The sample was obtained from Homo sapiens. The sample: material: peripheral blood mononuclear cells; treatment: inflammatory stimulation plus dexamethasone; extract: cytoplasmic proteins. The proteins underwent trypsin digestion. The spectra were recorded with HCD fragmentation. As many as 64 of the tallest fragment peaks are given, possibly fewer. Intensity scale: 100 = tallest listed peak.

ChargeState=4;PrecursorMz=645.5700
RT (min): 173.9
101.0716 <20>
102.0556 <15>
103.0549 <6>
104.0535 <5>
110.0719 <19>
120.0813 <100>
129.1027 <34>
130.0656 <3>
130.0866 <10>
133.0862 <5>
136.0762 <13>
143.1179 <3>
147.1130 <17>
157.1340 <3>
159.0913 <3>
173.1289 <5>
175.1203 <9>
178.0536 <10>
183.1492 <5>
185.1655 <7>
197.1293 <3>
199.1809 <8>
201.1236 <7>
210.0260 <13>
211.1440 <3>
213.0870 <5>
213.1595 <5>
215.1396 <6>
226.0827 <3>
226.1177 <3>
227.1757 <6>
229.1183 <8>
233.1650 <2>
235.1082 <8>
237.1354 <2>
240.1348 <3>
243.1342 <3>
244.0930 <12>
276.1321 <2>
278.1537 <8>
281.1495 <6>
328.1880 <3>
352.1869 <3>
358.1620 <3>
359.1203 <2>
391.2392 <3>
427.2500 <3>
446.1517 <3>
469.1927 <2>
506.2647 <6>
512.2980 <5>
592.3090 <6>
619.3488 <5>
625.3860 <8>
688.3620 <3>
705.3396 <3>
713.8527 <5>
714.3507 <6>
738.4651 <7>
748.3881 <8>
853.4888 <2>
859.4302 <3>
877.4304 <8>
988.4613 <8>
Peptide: KFVHLLDQSDQDFQEELDLMK at M+1
ID confidence: probable
Alternative assignments: none close
PTMs: none
Bond coverage: 13 of 20
Precursor neutral mass: 2578.251 Da (M+1 peak)
Labelled peaks: Imm-F at 120.0813 | y1-H2O at 129.1027 | Imm-Q at 101.0716 | Imm-H at 110.0719 | y1 at 147.1130 | Imm-E at 102.0556 | int(DQ) at 244.0930 | y1-NH3 at 130.0866 | y6 at 748.3881 | int(LD) at 229.1183 | int(LL-CO) at 199.1809 | y8-NH3 at 988.4613 | y2 at 278.1537 | b5 at 625.3860 | y7 at 877.4304 | int(LD-CO) at 201.1236 | b6 at 738.4651 | b10++ at 592.3090 | y4 at 506.2647 | b12++ isotope at 714.3507 | int(EL-CO) at 215.1396 | int(LL) at 227.1757 | b4 at 512.2980 | y5 at 619.3488 | b12++ at 713.8527 | Imm-M at 104.0535 | int(ELD) at 358.1620 | b7++ at 427.2500 | int(EL) at 243.1342 | b12-NH3++ at 705.3396 | int(DQSD) at 446.1517 | y3 at 391.2392 | y7-H2O at 859.4302 | int(DQD) at 359.1203 | b7 at 853.4888 | int(VH) at 237.1354 | int(FQ) at 276.1321